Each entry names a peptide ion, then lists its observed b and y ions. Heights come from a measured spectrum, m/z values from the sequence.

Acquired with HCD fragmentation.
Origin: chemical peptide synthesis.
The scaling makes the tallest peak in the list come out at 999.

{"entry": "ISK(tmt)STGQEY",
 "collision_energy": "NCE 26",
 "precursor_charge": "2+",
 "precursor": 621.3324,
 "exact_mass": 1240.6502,
 "peak_list": {"182.081": [120, "y(1)"], "201.123": [70, "b(2)"], "311.124": [150, "y(2)"], "439.182": [40, "y(3)"], "466.274": [210, "b(7)²⁺"], "496.204": [50, "y(4)"], "530.795": [999, "b(8)²⁺"], "558.381": [310, "b(3)"], "564.790": [80, "y(8)²⁺"], "597.251": [50, "y(5)"], "645.413": [290, "b(4)"], "684.284": [80, "y(6)"], "746.461": [450, "b(5)"], "803.482": [290, "b(6)"], "931.541": [799, "b(7)"], "1041.541": [80, "y(7)"], "1060.584": [90, "b(8)"], "1128.573": [100, "y(8)"]}}

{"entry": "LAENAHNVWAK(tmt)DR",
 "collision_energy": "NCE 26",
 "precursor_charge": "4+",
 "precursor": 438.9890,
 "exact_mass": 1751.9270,
 "peak_list": {"175.119": [170, "y(1)"], "185.128": [110, "b(2)"], "359.724": [30, "y(4)²⁺"], "418.902": [80, "y(8)³⁺"], "442.581": [70, "y(9)³⁺"], "452.764": [80, "y(5)²⁺"], "480.595": [150, "y(10)³⁺"], "502.298": [130, "y(6)²⁺"], "523.609": [420, "y(11)³⁺"], "547.288": [999, "y(12)³⁺"], "559.319": [180, "y(7)²⁺"], "627.849": [190, "y(8)²⁺"], "663.367": [90, "y(9)²⁺"], "720.389": [100, "y(10)²⁺"]}}

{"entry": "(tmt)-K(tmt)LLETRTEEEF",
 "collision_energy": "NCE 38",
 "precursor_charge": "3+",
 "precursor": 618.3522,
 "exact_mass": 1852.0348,
 "peak_list": {"166.086": [999, "y(1)"], "294.218": [969, "b(1)²⁺"], "295.129": [40, "y(2)"], "350.760": [749, "b(2)²⁺"], "407.302": [569, "b(3)²⁺"], "424.171": [20, "y(3)"], "471.823": [769, "b(4)²⁺"], "522.347": [220, "b(5)²⁺"], "587.428": [90, "b(1)"], "600.397": [40, "b(6)²⁺"], "700.512": [40, "b(2)"], "715.443": [60, "b(8)²⁺"], "779.964": [80, "b(9)²⁺"], "810.363": [30, "y(6)"], "813.596": [20, "b(3)"], "844.485": [60, "b(10)²⁺"], "911.411": [290, "y(7)"], "942.639": [30, "b(4)"], "1040.453": [140, "y(8)"], "1153.537": [130, "y(9)"], "1266.621": [120, "y(10)"]}}

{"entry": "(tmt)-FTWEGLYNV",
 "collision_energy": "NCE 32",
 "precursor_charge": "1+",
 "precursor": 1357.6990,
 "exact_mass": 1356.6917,
 "peak_list": {"232.129": [40, "y(2)"], "377.239": [500, "b(1)"], "478.286": [709, "b(2)"], "664.366": [460, "b(3)"], "793.408": [989, "b(4)"], "850.430": [999, "b(5)"], "963.514": [849, "b(6)"], "1126.577": [400, "b(7)"], "1240.620": [240, "b(8)"]}}